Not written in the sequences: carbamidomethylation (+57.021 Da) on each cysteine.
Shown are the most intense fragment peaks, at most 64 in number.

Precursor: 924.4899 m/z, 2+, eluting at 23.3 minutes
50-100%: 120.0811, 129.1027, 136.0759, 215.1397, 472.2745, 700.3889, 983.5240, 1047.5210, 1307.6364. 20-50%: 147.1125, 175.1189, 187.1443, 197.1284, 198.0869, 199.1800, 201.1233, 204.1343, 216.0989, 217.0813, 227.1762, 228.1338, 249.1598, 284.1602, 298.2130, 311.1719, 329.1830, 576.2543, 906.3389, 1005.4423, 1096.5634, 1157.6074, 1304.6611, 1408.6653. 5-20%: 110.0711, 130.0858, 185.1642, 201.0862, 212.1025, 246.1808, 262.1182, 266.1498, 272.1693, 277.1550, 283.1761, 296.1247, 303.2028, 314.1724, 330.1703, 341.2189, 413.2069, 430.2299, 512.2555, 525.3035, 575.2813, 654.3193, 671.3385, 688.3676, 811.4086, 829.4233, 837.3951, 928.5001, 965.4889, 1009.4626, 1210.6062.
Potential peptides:
* ILAEFNIPLSM(ox)MPEVK [50%]
* ILAEFNIPLSMM(ox)PEVK [40%]
Protein match: Glycerol kinase (glpK, Q9KLJ9) | Location: 204-219 | Taxon: Vibrio cholerae
Fragment matches (best match): 147.1125 y(1), 246.1808 y(2), 472.2745 y(4), 837.3951 y(7), 1047.5210 y(9), 811.4086 y(14)++, 227.1762 b(2), 298.2130 b(3), 688.3676 b(6), 129.1027 y(1)-H2O, 130.0858 y(1)-NH3, 983.5240 y(9)-CH4SO, 671.3385 b(6)-NH3, 199.1800 a(2), 314.1724 internal-LAE, 576.2543 internal-PLSM(ox)M, 120.0811 immonium F

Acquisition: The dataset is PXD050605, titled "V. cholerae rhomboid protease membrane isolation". Taxonomy: Vibrio cholerae O1 biovar El Tor str. N16961. Conditions of this sample: strain: N16961; material: membrane fraction; fraction: gel band 10. Digested with trypsin. The instrument was Orbitrap Fusion Lumos.